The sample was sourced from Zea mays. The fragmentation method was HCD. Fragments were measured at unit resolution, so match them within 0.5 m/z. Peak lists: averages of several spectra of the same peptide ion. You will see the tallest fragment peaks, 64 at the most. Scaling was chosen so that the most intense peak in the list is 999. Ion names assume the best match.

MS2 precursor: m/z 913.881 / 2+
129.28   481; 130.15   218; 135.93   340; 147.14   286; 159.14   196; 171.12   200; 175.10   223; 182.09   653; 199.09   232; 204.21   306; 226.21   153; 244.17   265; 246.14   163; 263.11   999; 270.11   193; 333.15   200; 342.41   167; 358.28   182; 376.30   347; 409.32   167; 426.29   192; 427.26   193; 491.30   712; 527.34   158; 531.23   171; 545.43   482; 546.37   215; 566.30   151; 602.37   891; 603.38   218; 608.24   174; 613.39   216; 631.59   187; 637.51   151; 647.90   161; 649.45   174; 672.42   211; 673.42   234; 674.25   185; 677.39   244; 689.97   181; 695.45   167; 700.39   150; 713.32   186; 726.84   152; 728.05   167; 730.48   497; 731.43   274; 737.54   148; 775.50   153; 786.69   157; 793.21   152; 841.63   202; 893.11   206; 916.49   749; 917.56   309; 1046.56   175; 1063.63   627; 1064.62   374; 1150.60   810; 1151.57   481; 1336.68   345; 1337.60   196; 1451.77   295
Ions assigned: {"147.14": "y1 +K", "204.21": "y2 +G", "333.15": "y3 +E", "545.43": "y5 +PD", "602.37": "y6 +G", "673.42": "y7 +A", "730.48": "y8 +G", "916.49": "y10 +GE", "1063.63": "y11 +F", "1150.60": "y12 +S", "1336.68": "y13 +W", "1451.77": "y14 +D", "263.11": "b2 +DM[Oxidation]", "376.30": "b3 +L", "491.30": "b4 +D", "677.39": "b5 +W", "129.28": "y1-18", "527.34": "y5-18", "1046.56": "y11-17", "358.28": "b3-18", "649.45": "a5", "159.14": "immonium W", "546.37": "y5 isotope", "603.38": "y6 isotope", "731.43": "y8 isotope", "917.56": "y10 isotope", "1064.62": "y11 isotope", "1151.57": "y12 isotope", "1337.60": "y13 isotope"}
Proposed sequence: DM[Oxidation]LDWSFGEGAGPDEGK, very high, 99%
Mods: oxidation on M2 | Formula: C78H111N19O30S | Calculated mass: 1825.7465 Da | Share of listed intensity explained: 62% | Protein's organism: Zea mays | Order not shown by the fragments: D1-M2, G8-E9, P13-D14